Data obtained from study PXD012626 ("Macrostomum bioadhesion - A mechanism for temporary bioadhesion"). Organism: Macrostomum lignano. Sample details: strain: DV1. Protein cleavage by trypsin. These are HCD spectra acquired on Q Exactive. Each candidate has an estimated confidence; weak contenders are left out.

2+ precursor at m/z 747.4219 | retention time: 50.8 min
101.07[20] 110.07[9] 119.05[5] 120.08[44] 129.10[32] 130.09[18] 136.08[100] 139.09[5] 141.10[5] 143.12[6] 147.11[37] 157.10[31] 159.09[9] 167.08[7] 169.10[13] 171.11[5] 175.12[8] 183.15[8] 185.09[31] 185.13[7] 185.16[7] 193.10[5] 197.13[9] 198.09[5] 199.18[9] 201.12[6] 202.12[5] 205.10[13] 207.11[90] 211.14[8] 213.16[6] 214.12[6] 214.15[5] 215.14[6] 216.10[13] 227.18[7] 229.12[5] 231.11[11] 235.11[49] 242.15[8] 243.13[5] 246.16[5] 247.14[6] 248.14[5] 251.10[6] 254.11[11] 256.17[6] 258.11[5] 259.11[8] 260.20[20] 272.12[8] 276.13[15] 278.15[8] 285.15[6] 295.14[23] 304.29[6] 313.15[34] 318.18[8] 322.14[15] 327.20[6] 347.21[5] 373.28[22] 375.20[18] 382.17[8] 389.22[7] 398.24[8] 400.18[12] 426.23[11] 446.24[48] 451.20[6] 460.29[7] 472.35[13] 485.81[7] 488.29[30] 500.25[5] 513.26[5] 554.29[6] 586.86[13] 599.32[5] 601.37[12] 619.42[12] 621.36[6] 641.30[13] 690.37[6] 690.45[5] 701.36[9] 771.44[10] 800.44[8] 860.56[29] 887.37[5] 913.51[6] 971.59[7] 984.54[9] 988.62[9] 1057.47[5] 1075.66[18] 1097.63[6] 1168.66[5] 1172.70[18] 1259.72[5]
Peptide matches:
1. AYSPSQIGAFVLIK	secure
Modified residues: none | Molecular formula: C71H112N16O19 | Theoretical neutral mass: 1492.8290 Da | Precursor error: +0.2 ppm | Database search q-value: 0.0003 | Residues the ladder does not order: A1-Y2, I7-G8
Fragment ions:
- 147.11: y1
- 260.20: y2
- 373.28: y3
- 472.35: y4
- 619.42: y5
- 690.45: y6
- 860.56: y8
- 988.62: y9
- 1075.66: y10
- 1172.70: y11
- 586.86: y11++
- 235.11: b2
- 322.14: b3
- 129.10: y1-H2O
- 130.09: y1-NH3
- 971.59: y9-NH3
- 621.36: y12-H2O++
- 207.11: a2
- 143.12: int. IG-CO
- 157.10: int. SP-CO
- 167.08: int. SP-H2O
- 171.11: int. IG
- 185.09: int. SP
- 185.16: int. VL-CO
- 198.09: int. SQ-H2O
- 199.18: int. LI-CO
- 213.16: int. VL
- 214.15: int. QI-CO
- 216.10: int. SQ
- 227.18: int. LI
- 242.15: int. QI
- 247.14: int. FV
- 251.10: int. YS
- 254.11: int. SPS-H2O
- 272.12: int. SPS
- 276.13: int. GAF
- 295.14: int. PSQ-H2O
- 313.15: int. PSQ
- 318.18: int. AFV
- 375.20: int. GAFV
- 389.22: int. IGAF
- 400.18: int. SPSQ
- 426.23: int. PSQI
- 554.29: int. PSQIGA
- 101.07: Q immonium
- 120.08: F immonium
- 136.08: Y immonium